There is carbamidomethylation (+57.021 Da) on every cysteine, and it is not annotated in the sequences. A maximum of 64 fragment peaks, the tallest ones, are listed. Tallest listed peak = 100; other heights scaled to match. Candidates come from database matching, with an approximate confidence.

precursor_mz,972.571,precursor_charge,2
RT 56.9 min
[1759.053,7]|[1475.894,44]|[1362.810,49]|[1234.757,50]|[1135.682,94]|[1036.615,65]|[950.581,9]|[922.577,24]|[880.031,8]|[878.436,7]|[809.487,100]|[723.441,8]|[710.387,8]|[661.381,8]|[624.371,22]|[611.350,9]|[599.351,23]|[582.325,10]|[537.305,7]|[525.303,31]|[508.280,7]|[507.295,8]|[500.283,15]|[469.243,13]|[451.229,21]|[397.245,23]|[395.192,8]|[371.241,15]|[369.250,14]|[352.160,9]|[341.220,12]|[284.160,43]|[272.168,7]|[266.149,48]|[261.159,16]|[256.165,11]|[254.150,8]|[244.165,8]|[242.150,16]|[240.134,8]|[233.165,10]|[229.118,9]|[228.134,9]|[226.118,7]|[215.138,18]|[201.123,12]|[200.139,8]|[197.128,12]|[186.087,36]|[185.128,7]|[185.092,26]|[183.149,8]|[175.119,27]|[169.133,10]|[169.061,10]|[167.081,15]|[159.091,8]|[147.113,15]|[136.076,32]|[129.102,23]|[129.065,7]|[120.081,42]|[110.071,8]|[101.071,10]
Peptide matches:
1. GQPSVLQVVNLPIVERPV: almost certain
Modified residues: none | Chemical formula: C88H150N24O25 | Intensity explained: 73% | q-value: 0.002 | Protein: Prothrombin (F2, P00734) | Position in protein: 518-535 | Organism: Homo sapiens | Measured neutral mass: 1943.127 Da | Termini: one end was not made by the enzyme | Residues the ladder does not order: G1-Q2, P3-V5, P12-I13, P17-V18
Peak labels: 809.487 (y7); 1135.682 (y10); 1036.615 (y9); 1234.757 (y11); 1362.810 (y12); 266.149 (int. PSV-18); 1475.894 (y13); 284.160 (int. PSV); 186.087 (b2); 525.303 (int. PSVLQ); 185.092 (int. PS); 922.577 (y8); 599.351 (y5); 397.245 (int. PSVL); 624.371 (int. PSVLQV); 451.229 (b5-18); 215.138 (y2); 242.150 (int. LQ); 371.241 (y3); 167.081 (int. PS-18); 500.283 (y4); 469.243 (b5); 341.220 (int. VLQ); 197.128 (y2-18); 201.123 (int. VE-28); 169.061 (b2-17); 582.325 (b6); 101.071 (imm Q); 352.160 (b4-18); 228.134 (int. QV); 229.118 (int. VE); 880.031 (y16^2); 710.387 (b7); 200.139 (int. QV-28); 226.118 (int. QP); 1759.053 (y16)

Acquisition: Sample: Homo sapiens. Sample conditions: material: dental calculus; extract: EDTA demineralization, FASP tryptic digest. Digested with trypsin. Spectra from Q Exactive HF.